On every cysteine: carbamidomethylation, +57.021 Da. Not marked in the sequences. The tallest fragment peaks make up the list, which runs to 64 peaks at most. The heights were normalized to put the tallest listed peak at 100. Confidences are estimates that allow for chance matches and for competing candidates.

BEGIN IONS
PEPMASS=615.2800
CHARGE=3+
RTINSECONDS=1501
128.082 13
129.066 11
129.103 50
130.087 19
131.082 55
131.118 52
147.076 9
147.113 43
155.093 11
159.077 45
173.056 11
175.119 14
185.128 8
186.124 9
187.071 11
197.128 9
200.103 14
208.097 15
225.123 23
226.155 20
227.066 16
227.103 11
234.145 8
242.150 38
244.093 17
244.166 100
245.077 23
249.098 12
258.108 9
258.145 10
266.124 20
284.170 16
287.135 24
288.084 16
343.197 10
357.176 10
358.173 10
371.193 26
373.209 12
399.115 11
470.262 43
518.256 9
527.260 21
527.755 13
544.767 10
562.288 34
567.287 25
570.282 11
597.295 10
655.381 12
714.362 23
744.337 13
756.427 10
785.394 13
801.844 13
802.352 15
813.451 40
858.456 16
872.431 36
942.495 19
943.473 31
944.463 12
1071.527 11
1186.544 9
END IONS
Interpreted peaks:
| m/z | ion |
|---|---|
| 147.113 | y1 |
| 244.166 | y2 |
| 373.209 | y3 |
| 470.262 | y4 |
| 655.381 | y6 |
| 756.427 | y7 |
| 813.451 | y8 |
| 942.495 | y9 |
| 1071.527 | y10 |
| 1186.544 | y11 |
| 744.337 | y14^2+ |
| 801.844 | y15^2+ |
| 242.150 | b2 |
| 357.176 | b3 |
| 129.103 | y1-H2O |
| 130.087 | y1-NH3 |
| 226.155 | y2-H2O |
| 527.260 | y10-H2O^2+ |
| 527.755 | y10-NH3^2+ |
| 225.123 | b2-NH3 |
| 288.084 | DGD internal |
| 802.352 | y15^2+ isotope |
Peptide call: LQDGDEDEEGTGKPEPK, very high
PTMs: none; Share of listed intensity explained: 43%; Taxon: Caenorhabditis elegans; Precursor neutral mass: 1842.818 Da

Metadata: Organisms in this study: Caenorhabditis elegans and Homo sapiens. The sample was digested using trypsin. How were the spectra acquired? On Q Exactive HF, using HCD.